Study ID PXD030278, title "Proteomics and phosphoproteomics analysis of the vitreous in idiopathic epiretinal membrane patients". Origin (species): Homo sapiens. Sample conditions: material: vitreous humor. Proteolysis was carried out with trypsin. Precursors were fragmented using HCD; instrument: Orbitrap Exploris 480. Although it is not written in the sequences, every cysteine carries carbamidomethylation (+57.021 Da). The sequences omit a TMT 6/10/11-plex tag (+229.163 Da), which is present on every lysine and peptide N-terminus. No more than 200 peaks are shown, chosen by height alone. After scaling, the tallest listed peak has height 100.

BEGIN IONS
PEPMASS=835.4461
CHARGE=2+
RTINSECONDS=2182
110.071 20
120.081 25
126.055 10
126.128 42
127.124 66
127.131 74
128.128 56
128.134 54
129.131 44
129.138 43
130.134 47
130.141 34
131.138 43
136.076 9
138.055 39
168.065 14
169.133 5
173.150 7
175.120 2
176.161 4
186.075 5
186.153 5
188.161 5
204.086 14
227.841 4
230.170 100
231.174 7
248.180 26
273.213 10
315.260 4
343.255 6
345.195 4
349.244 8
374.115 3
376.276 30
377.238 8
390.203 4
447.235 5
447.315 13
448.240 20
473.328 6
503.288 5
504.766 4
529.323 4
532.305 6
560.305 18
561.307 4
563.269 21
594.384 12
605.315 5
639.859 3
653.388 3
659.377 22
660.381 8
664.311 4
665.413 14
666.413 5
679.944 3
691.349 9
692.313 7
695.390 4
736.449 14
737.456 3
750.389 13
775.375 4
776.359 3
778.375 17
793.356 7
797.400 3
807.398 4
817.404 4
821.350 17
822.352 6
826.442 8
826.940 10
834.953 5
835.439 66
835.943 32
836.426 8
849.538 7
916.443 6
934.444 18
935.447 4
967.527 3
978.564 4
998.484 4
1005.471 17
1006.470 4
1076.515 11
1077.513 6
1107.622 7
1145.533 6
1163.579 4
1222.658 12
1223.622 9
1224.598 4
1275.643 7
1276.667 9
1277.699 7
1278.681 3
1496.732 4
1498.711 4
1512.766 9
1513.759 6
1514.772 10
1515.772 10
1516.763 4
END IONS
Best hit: W[Dioxidation]DEELAAFAK - 90%
PTMs: dioxidation on W1; Molecular formula: C71[13C]8H118N14[15N]2O23; Precursor mass error: +0.7 ppm; Explained intensity: 61%; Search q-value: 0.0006; Taxon: Homo sapiens
Matched peaks:
imm. F	120.081
tag reporter	126.128
tag reporter	127.124
tag reporter	127.131
tag reporter	128.128
tag reporter	128.134
tag reporter	129.131
tag reporter	129.138
tag reporter	130.134
tag reporter	130.141
tag reporter	131.138
tag ion	230.170
tag ion 13C	231.174
y1	376.276
y2	447.315
b1	448.240
b2	563.269
y3	594.384
a3	664.311
y4	665.413
y4 13C	666.413
b3	692.313
y5	736.449
y5 13C	737.456
a4	793.356
b4	821.350
b4 13C	822.352
precursor-H2O 2+	826.442
precursor-NH3 2+	826.940
y6	849.538
b5-H2O	916.443
b5	934.444
b5 13C	935.447
y7	978.564
b6	1005.471
b6 13C	1006.470
b7	1076.515
b7 13C	1077.513
y8	1107.622
y9	1222.658